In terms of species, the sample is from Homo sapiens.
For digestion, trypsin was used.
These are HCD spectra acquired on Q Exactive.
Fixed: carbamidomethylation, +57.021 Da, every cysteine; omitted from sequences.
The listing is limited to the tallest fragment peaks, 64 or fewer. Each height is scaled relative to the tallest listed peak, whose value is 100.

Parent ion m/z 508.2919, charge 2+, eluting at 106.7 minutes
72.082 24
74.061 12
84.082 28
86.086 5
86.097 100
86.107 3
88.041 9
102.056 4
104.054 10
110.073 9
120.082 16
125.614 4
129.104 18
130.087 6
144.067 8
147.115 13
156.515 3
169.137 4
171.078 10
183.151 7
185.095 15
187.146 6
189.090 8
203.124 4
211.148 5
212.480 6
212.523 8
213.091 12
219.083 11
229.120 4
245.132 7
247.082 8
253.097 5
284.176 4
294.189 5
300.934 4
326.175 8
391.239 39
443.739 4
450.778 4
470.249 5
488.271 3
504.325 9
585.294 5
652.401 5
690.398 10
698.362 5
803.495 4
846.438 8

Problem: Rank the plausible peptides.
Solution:
  DPLWIPFK [0.99]

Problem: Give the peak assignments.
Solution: 84.082 immonium K-NH3, 86.097 immonium L/I, 88.041 a1, 120.082 immonium F, 129.104 y1-H2O, 130.087 y1-NH3, 147.115 y1, 183.151 int PL-CO, 185.095 a2, 211.148 int PL, 213.091 b2, 245.132 int PF, 294.189 y2, 326.175 b3, 391.239 y3, 450.778 y7 2+, 504.325 y4, 803.495 y6

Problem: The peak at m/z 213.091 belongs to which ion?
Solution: Peak at m/z 213.091, assigned b2: the first 2 residues (DP), charge 1+.

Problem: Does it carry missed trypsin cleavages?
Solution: None present.